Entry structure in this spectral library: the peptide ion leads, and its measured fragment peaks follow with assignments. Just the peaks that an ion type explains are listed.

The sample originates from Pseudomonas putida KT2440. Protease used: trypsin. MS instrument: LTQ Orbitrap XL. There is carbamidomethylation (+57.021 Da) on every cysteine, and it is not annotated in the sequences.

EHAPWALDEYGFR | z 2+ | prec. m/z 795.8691
```text
* 110.072(28) = imm. H
* 120.081(50) = imm. F
* 175.118(54) = y1
* 249.098(333) = b2-H2O
* 267.109(736) = b2
* 320.135(175) = b3-H2O
* 338.145(729) = b3
* 627.301(24) = y10++
* 671.316(50) = y5
* 899.426(61) = y7
* 970.466(140) = y8
* 1253.595(1000) = y10
* 1324.629(263) = y11
```
Conf.: confident, 99%

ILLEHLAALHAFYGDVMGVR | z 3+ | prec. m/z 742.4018
```text
* 175.119(362) = y1
* 199.180(773) = a2
* 227.175(839) = b2
* 556.333(412) = b10++
* 561.321(94) = y5
* 591.856(392) = b11++
* 733.364(445) = y7
* 861.521(240) = b8
* 896.427(806) = y8
* 943.473(315) = y17++
* 974.599(304) = b9
* 1000.005(457) = y18++
* 1043.496(1000) = y9
* 1114.533(923) = y10
* 1251.591(93) = y11
```
Conf.: confident, 99%

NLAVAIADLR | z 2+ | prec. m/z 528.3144
```text
* 86.097(1000) = imm. L/I
* 88.040(19) = imm. D
* 157.133(66) = LA-CO internal
* 175.119(63) = y1
* 185.129(17) = LA internal
* 200.139(589) = a2
* 228.134(449) = b2
* 288.203(351) = y2
* 299.171(280) = b3
* 587.348(63) = y5
* 658.388(293) = y6
* 757.456(267) = y7
* 828.490(380) = y8
```
Conf.: confident, 99%

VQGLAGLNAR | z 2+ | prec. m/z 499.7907
```text
* 72.081(1000) = imm. V
* 86.097(489) = imm. L/I
* 175.119(127) = y1
* 211.108(189) = b2-NH3
* 228.133(389) = b2
* 285.156(219) = b3
* 530.304(244) = y5
* 601.339(359) = y6
* 771.443(991) = y8
```
Conf.: confident, 99%

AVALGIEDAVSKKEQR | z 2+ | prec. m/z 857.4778
```text
* 171.113(183) = b2
* 242.150(1000) = b3
* 303.178(305) = y2
* 412.252(314) = b5
* 560.312(88) = y4
* 680.366(486) = y12++
* 736.911(541) = y13++
* 772.428(768) = y14++
* 775.440(467) = y6
* 945.546(471) = y8
* 1060.578(215) = y9
* 1189.620(699) = y10
* 1359.726(803) = y12
```
Conf.: confident, 99%